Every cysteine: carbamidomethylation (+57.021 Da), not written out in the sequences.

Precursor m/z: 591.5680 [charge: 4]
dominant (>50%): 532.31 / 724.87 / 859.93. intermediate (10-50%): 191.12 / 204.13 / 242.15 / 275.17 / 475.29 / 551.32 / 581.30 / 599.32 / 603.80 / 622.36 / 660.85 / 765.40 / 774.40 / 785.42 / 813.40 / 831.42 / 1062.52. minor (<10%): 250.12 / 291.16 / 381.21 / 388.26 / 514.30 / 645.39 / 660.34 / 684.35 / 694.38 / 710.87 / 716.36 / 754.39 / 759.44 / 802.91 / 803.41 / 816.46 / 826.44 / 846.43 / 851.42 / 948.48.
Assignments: 204.13 -> y_2 | 275.17 -> y_3 | 388.26 -> y_4 | 475.29 -> y_5 | 532.31 -> y_6 | 645.39 -> y_7 | 759.44 -> y_9 | 816.46 -> y_10 | 684.35 -> b_6 | 603.80 -> b_11²⁺ | 660.34 -> b_12²⁺ | 724.87 -> b_13²⁺ | 774.40 -> b_14²⁺ | 802.91 -> b_15²⁺ | 831.42 -> b_16²⁺ | 859.93 -> b_17²⁺ | 514.30 -> y_6-H2O | 765.40 -> b_14-H2O²⁺ | 851.42 -> b_17-NH3²⁺ | 191.12 -> a_2 | 660.85 -> b_12²⁺ M+1 | 803.41 -> b_15²⁺ M+1
Rank 1: AFSQHLLNTHGIEVGGGLGSLAGK, 99%
Modified residues: none
Chemical formula: C104H167N31O32
Precursor mass error: +1.5 ppm
Cleavages seen: 13 of 23
Observed mass: 2362.243 Da
Apparently also in the isolation window: IQQQTINYYAGLYAK, charge 3, m/z 591.98; its peaks: 242.15 -> b_2 | 381.21 -> y_3 | 551.32 -> y_5 | 599.32 -> b_5 | 622.36 -> y_6 | 785.42 -> y_7 | 826.44 -> b_7 | 948.48 -> y_8 | 1062.52 -> y_9

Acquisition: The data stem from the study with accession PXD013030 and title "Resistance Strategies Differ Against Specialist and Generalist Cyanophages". Sample details: organism: Synechococcus; treatment: cyanophage infection. The protease used was trypsin. For these measurements the instrument was Q Exactive and fragmentation was done by HCD.